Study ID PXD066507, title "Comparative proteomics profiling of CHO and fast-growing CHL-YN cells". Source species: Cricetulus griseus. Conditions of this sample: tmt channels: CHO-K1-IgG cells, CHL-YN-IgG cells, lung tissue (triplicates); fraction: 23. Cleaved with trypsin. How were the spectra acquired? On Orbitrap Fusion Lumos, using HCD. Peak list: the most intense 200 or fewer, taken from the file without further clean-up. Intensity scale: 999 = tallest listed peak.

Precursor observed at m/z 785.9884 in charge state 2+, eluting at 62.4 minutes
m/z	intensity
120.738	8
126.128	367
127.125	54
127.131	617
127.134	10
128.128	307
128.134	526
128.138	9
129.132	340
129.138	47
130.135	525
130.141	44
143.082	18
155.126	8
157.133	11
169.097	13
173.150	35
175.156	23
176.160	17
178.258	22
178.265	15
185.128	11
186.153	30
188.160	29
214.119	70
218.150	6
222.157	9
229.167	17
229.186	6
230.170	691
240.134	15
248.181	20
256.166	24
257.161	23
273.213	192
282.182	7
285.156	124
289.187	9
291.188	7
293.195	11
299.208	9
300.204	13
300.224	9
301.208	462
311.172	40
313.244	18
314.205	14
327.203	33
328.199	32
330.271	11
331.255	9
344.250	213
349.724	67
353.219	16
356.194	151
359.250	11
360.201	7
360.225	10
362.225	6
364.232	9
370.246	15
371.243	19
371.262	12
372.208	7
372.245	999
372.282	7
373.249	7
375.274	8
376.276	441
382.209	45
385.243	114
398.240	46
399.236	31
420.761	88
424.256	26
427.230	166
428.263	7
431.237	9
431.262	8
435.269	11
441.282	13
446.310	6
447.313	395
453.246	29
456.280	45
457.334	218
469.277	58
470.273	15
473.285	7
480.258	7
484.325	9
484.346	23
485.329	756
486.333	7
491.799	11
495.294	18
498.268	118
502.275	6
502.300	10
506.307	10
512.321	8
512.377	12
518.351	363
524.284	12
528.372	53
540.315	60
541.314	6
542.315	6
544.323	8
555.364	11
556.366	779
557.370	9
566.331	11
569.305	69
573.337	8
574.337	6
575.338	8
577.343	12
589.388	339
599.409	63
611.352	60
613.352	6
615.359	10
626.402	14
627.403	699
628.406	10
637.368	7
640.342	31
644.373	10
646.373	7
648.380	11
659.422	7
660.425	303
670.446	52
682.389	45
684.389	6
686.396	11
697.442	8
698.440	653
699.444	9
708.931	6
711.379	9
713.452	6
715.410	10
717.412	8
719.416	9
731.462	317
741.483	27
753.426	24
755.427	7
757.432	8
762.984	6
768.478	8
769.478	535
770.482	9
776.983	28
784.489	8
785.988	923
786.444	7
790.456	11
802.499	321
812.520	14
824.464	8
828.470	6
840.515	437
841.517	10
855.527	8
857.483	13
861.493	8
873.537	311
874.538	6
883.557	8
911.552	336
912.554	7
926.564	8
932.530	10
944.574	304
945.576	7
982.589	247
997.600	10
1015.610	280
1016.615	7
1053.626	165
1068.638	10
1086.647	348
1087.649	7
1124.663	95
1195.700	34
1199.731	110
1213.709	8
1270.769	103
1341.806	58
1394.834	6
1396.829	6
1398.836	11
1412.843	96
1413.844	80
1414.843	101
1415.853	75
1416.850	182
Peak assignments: 376.276 = y1 +K[TMT6plex]; 447.313 = y2 +A; 518.351 = y3 +A; 589.388 = y4 +A; 660.425 = y5 +A; 731.462 = y6 +A; 802.499 = y7 +A; 873.537 = y8 +A; 944.574 = y9 +A; 1015.610 = y10 +A; 1086.647 = y11 +A; 1199.731 = y12 +I; 1270.769 = y13 +A; 301.208 = b1 +[TMT6plex]-A; 372.245 = b2 +A; 485.329 = b3 +I; 556.366 = b4 +A; 627.403 = b5 +A; 698.440 = b6 +A; 769.478 = b7 +A; 840.515 = b8 +A; 911.552 = b9 +A; 982.589 = b10 +A; 1053.626 = b11 +A; 1124.663 = b12 +A; 1195.700 = b13 +A; 359.250 = y1-NH3; 273.213 = a1; 344.250 = a2; 457.334 = a3; 528.372 = a4; 599.409 = a5; 670.446 = a6; 741.483 = a7; 812.520 = a8; 883.557 = a9; 776.983 = p-H2O^2+; 785.988 = p^2+; 143.082 = internal AA; 157.133 = internal AI-CO; 185.128 = internal AI; 214.119 = internal AAA; 256.166 = internal AIA; 285.156 = internal AAAA; 327.203 = internal AIAA; 230.170 = intact tag; 126.128 = reporter; 127.125 = reporter; 127.131 = reporter; 127.134 = reporter; 128.128 = reporter; 128.134 = reporter; 128.138 = reporter; 129.132 = reporter; 129.138 = reporter; 130.135 = reporter; 130.141 = reporter; 373.249 = b2 iso1; 486.333 = b3 iso1; 557.370 = b4 iso1; 628.406 = b5 iso1; 699.444 = b6 iso1; 770.482 = b7 iso1; 841.517 = b8 iso1; 874.538 = y8 iso1; 912.554 = b9 iso1; 945.576 = y9 iso1; 1016.615 = y10 iso1; 1087.649 = y11 iso1
Candidate peptides:
#1 [TMT6plex]-AAIAAAAAAAAAAK[TMT6plex]	0.99
PTMs: a TMT 6/10/11-plex tag on the N-terminus and a TMT 6/10/11-plex tag on K14
Chemical formula: C64[13C]8H125N17[15N]2O19
Calculated mass: 1569.9608 Da
Precursor error: +0.9 ppm
Share of listed intensity explained: 84%
Measured neutral mass: 1569.962 Da